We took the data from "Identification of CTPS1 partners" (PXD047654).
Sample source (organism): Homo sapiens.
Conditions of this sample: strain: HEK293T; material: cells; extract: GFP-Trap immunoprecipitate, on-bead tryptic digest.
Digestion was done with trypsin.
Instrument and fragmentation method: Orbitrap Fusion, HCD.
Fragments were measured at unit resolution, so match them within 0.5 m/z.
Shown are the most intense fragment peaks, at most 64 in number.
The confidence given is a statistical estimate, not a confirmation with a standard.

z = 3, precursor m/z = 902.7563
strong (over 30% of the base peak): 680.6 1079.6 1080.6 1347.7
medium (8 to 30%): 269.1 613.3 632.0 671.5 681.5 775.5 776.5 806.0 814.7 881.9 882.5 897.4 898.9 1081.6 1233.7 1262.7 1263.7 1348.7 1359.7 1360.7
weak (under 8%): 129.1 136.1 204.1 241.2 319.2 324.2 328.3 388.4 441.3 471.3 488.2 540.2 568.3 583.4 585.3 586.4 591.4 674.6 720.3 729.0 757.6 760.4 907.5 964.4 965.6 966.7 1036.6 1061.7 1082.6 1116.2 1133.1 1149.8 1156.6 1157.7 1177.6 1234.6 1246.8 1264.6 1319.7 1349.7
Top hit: NGRLGDFFGDPGNPPEFNPSGSKDGK - 99%
Formula: C118H172N34O40
Monoisotopic mass: 2705.2470 Da
Protein match: General transcription factor IIH subunit 3 (GTF2H3, Q13889)
Position in protein: 75-100
Precursor neutral mass: 2705.247 Da
Interpreted peaks:
- y2, 204.1
- y3, 319.2
- y6, 591.4
- y8, 775.5
- y8(2+), 388.4
- y10, 1036.6
- y11(2+), 583.4
- y12, 1262.7
- y12(2+), 632.0
- y13, 1359.7
- y13(2+), 680.6
- y16(2+), 814.7
- b3, 328.3
- b4, 441.3
- b6, 613.3
- b7, 760.4
- b8, 907.5
- b9, 964.4
- b10, 1079.6
- b12, 1233.7
- b13, 1347.7
- b13(2+), 674.6
- y1-18, 129.1
- y13-18(2+), 671.5
- y8 isotope, 776.5
- b10 isotope, 1080.6
- b12 isotope, 1234.6
- y12 isotope, 1263.7
- b13 isotope, 1348.7
- y13 isotope, 1360.7